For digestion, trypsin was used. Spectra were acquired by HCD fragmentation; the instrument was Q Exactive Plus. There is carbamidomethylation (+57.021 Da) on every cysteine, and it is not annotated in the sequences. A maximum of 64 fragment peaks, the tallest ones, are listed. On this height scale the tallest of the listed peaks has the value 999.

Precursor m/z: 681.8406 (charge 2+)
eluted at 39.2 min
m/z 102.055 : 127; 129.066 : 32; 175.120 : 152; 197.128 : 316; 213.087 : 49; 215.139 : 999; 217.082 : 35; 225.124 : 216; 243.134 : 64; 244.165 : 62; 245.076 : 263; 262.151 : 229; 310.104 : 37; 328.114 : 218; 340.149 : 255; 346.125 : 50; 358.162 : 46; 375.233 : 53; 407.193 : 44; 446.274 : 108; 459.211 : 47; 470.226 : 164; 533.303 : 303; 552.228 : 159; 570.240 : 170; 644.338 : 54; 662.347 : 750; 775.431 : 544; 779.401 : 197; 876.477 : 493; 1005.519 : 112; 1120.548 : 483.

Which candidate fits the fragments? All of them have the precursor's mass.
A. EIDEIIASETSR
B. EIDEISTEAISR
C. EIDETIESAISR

C, sequence EIDETIESAISR.

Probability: 99%
Matched peaks: 175.120 (y1); 262.151 (y2); 375.233 (y3); 446.274 (y4); 533.303 (y5); 662.347 (y6); 775.431 (y7); 876.477 (y8); 1005.519 (y9); 1120.548 (y10); 243.134 (b2); 358.162 (b3); 644.338 (y6-18); 225.124 (b2-18); 340.149 (b3-18); 570.240 (b5-18); 102.055 (a1); 215.139 (a2); 217.082 (int(ES)); 245.076 (int(DE)); 328.114 (int(DET-18)); 346.125 (int(DET)); 459.211 (int(IDET))